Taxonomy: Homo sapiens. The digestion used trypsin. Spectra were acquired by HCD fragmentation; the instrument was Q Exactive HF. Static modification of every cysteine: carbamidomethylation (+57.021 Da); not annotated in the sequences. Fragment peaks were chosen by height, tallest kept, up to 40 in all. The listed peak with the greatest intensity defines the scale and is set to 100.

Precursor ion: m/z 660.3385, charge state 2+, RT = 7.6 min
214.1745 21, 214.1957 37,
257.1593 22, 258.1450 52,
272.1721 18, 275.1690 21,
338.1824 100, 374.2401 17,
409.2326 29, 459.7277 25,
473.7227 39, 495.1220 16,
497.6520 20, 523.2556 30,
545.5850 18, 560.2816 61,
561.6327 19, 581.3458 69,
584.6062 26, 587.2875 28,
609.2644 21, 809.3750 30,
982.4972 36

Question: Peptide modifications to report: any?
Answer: Yes, the peptide bears lactylation on K1.

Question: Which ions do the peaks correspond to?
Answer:
257.1593 y2-H2O
258.1450 y2-NH3
275.1690 y2
338.1824 b2
374.2401 y3
473.7227 b7^2+
523.2556 b8^2+
560.2816 y9^2+
587.2875 b9^2+
809.3750 b6
982.4972 y8

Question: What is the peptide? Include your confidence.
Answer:
* K[Lactyl]HDEINHVQK, 0.90